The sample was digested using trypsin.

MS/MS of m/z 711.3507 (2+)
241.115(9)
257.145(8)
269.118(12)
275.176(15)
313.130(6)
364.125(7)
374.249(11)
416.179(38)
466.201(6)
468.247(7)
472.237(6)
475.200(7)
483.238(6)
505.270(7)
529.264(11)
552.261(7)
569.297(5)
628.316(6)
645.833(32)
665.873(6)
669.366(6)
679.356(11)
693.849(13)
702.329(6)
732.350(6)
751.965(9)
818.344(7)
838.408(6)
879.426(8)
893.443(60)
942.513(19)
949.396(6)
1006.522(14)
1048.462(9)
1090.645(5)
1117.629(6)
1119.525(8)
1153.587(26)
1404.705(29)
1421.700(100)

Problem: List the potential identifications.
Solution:
* MHFLGSEM[Oxidation]VVAGK	0.99

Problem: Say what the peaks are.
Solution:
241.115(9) a2
257.145(8) unassigned
269.118(12) unassigned
275.176(15) y3
313.130(6) unassigned
364.125(7) unassigned
374.249(11) unassigned
416.179(38) b3
466.201(6) b8-H2O++
468.247(7) unassigned
472.237(6) unassigned
475.200(7) b8++
483.238(6) unassigned
505.270(7) unassigned
529.264(11) b4
552.261(7) unassigned
569.297(5) unassigned
628.316(6) unassigned
645.833(32) y12++
665.873(6) unassigned
669.366(6) unassigned
679.356(11) precursor-CH4SO++
693.849(13) unassigned
702.329(6) unassigned
732.350(6) y7-NH3
751.965(9) unassigned
818.344(7) unassigned
838.408(6) unassigned
879.426(8) unassigned
893.443(60) y9
942.513(19) unassigned
949.396(6) b8
1006.522(14) y10
1048.462(9) b9
1090.645(5) unassigned
1117.629(6) unassigned
1119.525(8) unassigned
1153.587(26) y11
1404.705(29) unassigned
1421.700(100) precursor

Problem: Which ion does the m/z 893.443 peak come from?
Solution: It is y9 at m/z 893.443: the last 9 residues (GSEMVVAGK), charge 1+.